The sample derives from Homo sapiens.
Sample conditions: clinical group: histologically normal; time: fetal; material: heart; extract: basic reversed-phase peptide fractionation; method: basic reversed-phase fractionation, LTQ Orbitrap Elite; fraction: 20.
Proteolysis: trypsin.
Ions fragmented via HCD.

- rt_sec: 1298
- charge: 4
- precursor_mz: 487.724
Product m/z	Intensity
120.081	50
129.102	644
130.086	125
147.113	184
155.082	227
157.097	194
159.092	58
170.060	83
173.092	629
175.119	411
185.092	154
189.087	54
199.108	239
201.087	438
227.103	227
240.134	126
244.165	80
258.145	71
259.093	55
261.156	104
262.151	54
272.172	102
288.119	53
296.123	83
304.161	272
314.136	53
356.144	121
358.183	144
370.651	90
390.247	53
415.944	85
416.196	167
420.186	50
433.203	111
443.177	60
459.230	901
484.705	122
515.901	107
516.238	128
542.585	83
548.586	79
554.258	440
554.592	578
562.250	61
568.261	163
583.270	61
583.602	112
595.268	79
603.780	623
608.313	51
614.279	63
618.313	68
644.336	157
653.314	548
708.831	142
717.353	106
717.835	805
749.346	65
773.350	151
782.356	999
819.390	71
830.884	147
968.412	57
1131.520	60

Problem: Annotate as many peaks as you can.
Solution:
175.119,y1 +R
304.161,y2 +E
433.203,y3 +E
562.250,y4 +E
819.390,y6 +KE
568.261,y8²⁺ +C(+57.02)R
603.780,y9²⁺ +A
653.314,y10²⁺ +V
717.835,y11²⁺ +E
782.356,y12²⁺ +E
830.884,y13²⁺ +P
554.258,y13³⁺
415.944,y13⁴⁺
583.270,y14³⁺ +S
201.087,b2 +AE
288.119,b3 +S
595.268,y9-NH3²⁺
708.831,y11-H2O²⁺
773.350,y12-H2O²⁺
173.092,a2
157.097,internal SP-CO
185.092,internal SP
199.108,internal PE-CO
227.103,internal PE
240.134,internal KE-H2O
258.145,internal KE
259.093,internal EE
296.123,internal ESP-H2O
314.136,internal ESP
356.144,internal PEE
443.177,internal ESPE
416.196,y13⁴⁺+i
554.592,y13³⁺+i
583.602,y14³⁺+i

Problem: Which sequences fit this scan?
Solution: AESPEEVAC(+57.02)RKEEEER
Confidence: 99%